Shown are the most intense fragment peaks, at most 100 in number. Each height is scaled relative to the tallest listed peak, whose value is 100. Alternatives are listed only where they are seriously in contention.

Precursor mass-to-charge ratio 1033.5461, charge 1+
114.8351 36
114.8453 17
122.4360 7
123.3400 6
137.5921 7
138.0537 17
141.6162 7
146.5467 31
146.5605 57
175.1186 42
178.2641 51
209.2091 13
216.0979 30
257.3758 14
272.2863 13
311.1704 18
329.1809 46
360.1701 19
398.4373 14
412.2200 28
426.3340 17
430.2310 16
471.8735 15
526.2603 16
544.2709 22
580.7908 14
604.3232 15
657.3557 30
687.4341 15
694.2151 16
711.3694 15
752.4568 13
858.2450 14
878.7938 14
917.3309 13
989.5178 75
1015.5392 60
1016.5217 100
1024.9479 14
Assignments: {"y(1)": 175.1186, "y(5)": 604.3232, "b(2)": 216.0979, "b(3)": 329.1809, "b(4)": 430.2310, "b(5)": 544.2709, "b(6)": 657.3557, "b(4)-H2O": 412.2200, "b(5)-H2O": 526.2603, "b(7)-NH3": 711.3694, "parent-H2O": 1015.5392, "parent-NH3": 1016.5217}
Leading candidate: NTLTNIAMR
Estimated confidence: near certain
Elemental formula: C42H76N14O14S
Calculated monoisotopic mass: 1032.5386 Da
Share of listed intensity explained: 43%
Bond coverage: 6 of 8
Protein's organism: Homo sapiens

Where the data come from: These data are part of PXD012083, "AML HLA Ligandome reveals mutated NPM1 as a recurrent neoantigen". Source species: Homo sapiens. Sample details: clinical group: acute myeloid leukemia; extract: HLA-bound peptides (immunoprecipitation). Digestion enzyme: none used. The method of fragmentation was HCD.